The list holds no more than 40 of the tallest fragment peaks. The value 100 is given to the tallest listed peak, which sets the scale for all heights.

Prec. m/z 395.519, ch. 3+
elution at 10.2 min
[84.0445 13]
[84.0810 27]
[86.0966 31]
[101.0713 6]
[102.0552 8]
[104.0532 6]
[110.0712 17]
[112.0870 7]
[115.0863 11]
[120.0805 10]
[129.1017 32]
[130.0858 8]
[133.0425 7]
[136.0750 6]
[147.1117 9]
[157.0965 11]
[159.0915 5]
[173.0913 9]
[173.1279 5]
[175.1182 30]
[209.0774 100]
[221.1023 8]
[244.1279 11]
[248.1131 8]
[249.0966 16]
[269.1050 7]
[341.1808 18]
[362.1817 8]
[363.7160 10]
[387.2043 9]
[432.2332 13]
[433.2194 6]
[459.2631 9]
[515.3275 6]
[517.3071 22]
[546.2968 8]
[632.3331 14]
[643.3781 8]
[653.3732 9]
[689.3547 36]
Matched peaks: 175.1182 y1, 459.2631 y4, 546.2968 y5, 269.1050 b2, 84.0445 imm. E-18, 86.0966 imm. L/I, 102.0552 imm. E, 104.0532 imm. M, 110.0712 imm. H, 112.0870 imm. R-17
Suggested sequence: MHGSEPSGNLR [0.90]
Elemental formula: C47H77N17O17S
Calculated monoisotopic mass: 1183.5404 Da
Matched intensity: 23%
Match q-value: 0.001

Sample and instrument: Taxon: Nitrospira moscoviensis. Conditions of this sample: run type: fraction series; strain: M-1; genome: NZ_CP011801.1; material: cells; medium: NOB mineral salts medium with nitrite; setting: membrane bioreactor, steady state; extract: soluble protein fraction, high pH reversed-phase fractionated; fraction: high pH fraction 2. Proteolysis was carried out with trypsin. Analysis was carried out on Q Exactive.